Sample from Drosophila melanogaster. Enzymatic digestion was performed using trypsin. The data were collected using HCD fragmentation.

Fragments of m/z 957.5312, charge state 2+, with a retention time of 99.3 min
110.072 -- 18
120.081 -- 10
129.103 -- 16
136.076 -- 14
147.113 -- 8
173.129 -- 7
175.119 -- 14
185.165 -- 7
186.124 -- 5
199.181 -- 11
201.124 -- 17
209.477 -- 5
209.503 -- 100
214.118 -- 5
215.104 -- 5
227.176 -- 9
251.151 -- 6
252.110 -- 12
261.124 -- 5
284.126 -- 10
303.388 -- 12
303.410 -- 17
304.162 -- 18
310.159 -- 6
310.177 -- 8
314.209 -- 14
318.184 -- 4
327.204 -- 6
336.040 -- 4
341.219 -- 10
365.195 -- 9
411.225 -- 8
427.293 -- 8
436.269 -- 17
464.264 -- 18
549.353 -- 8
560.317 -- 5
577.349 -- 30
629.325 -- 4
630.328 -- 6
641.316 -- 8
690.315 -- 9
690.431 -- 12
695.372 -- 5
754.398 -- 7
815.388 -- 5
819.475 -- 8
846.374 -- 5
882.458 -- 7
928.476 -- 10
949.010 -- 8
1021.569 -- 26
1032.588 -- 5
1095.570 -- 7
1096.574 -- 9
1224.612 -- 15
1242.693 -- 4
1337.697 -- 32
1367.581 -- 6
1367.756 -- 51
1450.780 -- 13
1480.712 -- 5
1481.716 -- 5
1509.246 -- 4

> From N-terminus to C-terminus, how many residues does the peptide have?
It contains 16 residues.

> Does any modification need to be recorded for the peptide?
No reportable modification.

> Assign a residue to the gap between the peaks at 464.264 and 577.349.
The difference is 113.085, which corresponds to leucine or isoleucine (L/I), residue mass 113.084.

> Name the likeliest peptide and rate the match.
{"IVNHLIENVQLTETYK": "strong, 90%"}

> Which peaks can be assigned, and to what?
110.072 → imm H
129.103 → y1-H2O
136.076 → imm Y
147.113 → y1
185.165 → a2
310.177 → y2
327.204 → b3
341.219 → internal-VQL
365.195 → internal-NHL
411.225 → y3
436.269 → a4
464.264 → b4
549.353 → a5
560.317 → b5-NH3
577.349 → b5
641.316 → y5
690.431 → b6
754.398 → y6
819.475 → b7
882.458 → y7
949.010 → parent-NH3++
1032.588 → b9
1095.570 → y9
1224.612 → y10
1337.697 → y11
1450.780 → y12

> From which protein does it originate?
Apolipophorins (apolpp, Q9V496), residues 229 to 244; the same sequence is also encoded elsewhere (other genes: 1).

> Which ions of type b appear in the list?
b3, b4, b5, b6, b7 and b9.